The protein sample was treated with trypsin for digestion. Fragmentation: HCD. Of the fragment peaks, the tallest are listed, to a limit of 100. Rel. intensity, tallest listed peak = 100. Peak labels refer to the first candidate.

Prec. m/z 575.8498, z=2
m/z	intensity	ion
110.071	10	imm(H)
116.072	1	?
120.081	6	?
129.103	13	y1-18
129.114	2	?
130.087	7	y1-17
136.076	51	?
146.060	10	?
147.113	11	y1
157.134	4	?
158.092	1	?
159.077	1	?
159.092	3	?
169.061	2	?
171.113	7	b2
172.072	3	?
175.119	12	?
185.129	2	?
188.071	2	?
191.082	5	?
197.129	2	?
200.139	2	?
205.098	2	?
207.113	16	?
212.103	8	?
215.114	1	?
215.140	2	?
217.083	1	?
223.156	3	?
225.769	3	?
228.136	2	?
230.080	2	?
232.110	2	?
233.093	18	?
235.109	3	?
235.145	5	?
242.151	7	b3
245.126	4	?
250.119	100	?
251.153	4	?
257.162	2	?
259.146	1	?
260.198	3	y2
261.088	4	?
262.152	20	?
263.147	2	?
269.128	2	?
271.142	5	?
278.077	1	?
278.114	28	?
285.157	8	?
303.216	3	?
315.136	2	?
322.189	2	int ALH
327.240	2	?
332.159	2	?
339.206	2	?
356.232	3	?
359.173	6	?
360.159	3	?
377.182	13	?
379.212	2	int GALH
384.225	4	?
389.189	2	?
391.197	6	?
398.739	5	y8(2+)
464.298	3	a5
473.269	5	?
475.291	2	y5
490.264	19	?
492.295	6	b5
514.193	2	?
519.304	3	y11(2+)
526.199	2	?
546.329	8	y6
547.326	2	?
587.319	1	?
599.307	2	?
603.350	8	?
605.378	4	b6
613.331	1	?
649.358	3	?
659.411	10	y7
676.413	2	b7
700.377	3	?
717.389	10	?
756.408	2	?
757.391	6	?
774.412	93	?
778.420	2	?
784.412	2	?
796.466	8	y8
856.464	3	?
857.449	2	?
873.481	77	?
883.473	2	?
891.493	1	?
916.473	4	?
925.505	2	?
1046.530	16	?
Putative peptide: LGALHIAGGTIK
Certainty: confident
Lower-ranked matches: none found
Modified residues: none
Error: -1.7 ppm
Residues whose order the peaks leave open: G8-T10